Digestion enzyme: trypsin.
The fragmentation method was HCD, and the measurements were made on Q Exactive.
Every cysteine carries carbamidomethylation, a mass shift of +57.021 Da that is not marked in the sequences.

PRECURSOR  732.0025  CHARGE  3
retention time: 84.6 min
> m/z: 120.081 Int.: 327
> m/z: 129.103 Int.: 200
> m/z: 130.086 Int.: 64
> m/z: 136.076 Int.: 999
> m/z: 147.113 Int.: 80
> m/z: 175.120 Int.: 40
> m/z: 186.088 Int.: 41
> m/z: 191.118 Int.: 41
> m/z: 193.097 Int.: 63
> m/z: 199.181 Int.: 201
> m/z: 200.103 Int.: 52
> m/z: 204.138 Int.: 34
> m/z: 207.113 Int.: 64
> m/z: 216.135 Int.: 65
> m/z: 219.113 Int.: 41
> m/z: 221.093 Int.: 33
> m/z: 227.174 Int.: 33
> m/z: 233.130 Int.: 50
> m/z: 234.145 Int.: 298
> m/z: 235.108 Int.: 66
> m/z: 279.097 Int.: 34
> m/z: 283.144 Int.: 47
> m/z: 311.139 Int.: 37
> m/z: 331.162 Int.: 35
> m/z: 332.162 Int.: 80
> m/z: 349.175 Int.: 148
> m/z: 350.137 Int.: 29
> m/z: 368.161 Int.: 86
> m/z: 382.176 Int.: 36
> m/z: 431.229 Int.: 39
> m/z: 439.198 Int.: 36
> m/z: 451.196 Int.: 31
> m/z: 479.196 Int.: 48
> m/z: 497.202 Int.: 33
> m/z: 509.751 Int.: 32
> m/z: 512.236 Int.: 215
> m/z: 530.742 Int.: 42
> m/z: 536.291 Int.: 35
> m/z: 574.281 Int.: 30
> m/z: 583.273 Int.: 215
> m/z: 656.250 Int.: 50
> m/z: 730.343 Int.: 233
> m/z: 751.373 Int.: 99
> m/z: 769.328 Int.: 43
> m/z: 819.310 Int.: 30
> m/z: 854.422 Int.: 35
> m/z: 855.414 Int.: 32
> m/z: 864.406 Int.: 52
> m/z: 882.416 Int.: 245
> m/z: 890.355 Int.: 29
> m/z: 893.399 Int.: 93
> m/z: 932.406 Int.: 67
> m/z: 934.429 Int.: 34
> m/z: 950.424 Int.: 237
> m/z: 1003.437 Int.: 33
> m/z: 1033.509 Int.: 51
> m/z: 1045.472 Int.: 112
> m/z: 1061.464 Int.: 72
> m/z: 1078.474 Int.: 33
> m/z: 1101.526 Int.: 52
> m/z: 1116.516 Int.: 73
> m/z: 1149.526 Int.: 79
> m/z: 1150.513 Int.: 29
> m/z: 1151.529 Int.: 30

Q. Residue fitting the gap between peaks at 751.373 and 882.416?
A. Spacing 131.043 -> methionine (M), residue mass 131.040.

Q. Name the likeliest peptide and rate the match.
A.
1. IIGDHTNMYAQGYFAYDSK	99%

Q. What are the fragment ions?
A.
| m/z | ion |
|---|---|
| 136.08 | immonium Y |
| 120.08 | immonium F |
| 234.15 | y2 |
| 882.42 | b8 |
| 950.42 | y8 |
| 730.34 | y6 |
| 583.27 | y5 |
| 512.24 | y4 |
| 199.18 | a2 |
| 129.10 | y1-H2O |
| 349.18 | y3 |
| 1045.47 | b9 |
| 751.37 | b7 |
| 893.40 | y7 |
| 368.16 | int. GYF |
| 147.11 | y1 |
| 1149.53 | y10 |
| 1116.52 | b10 |
| 1061.46 | y9-NH3 |
| 932.41 | y8-H2O |
| 235.11 | int. YA |
| 216.14 | y2-H2O |
| 130.09 | y1-NH3 |
| 207.11 | int. YA-CO |
| 193.10 | int. GY-CO |
| 200.10 | int. AQ |
| 864.41 | b8-H2O |
| 283.14 | int. YF-CO |
| 530.74 | y9-H2O^2+ |
| 191.12 | int. FA-CO |
| 219.11 | int. FA |
| 186.09 | int. QG |
| 311.14 | int. YF |
| 382.18 | int. YFA |
| 439.20 | int. GYFA |
| 854.42 | a8 |
| 331.16 | y3-H2O |
| 536.29 | b5 |
| 279.10 | int. YD |
| 497.20 | int. FAYD |
| 1078.47 | y9 |
| 221.09 | int. GY |
| 227.17 | b2 |
| 350.14 | int. AYD |

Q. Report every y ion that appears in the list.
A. y1, y2, y3, y4, y5, y6, y7, y8, y9 and y10.